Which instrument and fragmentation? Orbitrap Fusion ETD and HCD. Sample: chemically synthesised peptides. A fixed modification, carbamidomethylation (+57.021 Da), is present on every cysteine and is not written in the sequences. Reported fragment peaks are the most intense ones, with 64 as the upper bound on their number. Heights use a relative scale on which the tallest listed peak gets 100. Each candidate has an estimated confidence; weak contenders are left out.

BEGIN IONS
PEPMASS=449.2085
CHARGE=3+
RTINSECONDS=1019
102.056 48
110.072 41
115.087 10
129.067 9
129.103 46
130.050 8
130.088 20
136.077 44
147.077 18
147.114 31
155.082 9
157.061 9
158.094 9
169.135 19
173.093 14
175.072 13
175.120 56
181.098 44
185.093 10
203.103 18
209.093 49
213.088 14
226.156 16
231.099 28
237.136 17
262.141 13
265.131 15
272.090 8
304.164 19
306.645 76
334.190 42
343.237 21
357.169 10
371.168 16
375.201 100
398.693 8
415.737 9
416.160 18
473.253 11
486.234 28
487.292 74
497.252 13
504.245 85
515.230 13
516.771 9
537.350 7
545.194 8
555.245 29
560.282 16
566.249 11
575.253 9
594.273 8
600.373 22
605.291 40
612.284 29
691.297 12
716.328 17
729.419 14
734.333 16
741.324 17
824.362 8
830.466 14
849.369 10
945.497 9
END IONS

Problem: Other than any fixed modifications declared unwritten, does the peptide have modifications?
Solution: No.

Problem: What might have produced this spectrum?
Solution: PVHYDETEAER
Match confidence: secure, 99%
Other candidates: nothing close

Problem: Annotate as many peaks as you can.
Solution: {"imm(E)": 102.056, "imm(H)": 110.072, "imm(Y)": 136.077, "y1-NH3": 158.094, "a2": 169.135, "y1": 175.120, "internal-ET-CO": 203.103, "internal-ET-H2O": 213.088, "internal-ET": 231.099, "internal-VH": 237.136, "y2": 304.164, "b5 2+": 306.645, "b3": 334.190, "b6 2+": 371.168, "y3": 375.201, "internal-HYD": 416.160, "y4-H2O": 486.234, "b4": 497.252, "y4": 504.245, "internal-VHYD": 515.230, "y9-H2O 2+": 566.249, "y9 2+": 575.253, "b5-H2O": 594.273, "y5": 605.291, "b5": 612.284, "y6-H2O": 716.328, "y6": 734.333, "b6": 741.324, "b7-H2O": 824.362, "y7": 849.369}

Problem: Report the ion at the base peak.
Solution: At m/z 375.201: y3, corresponding to the last 3 residues (AER), charge 1+.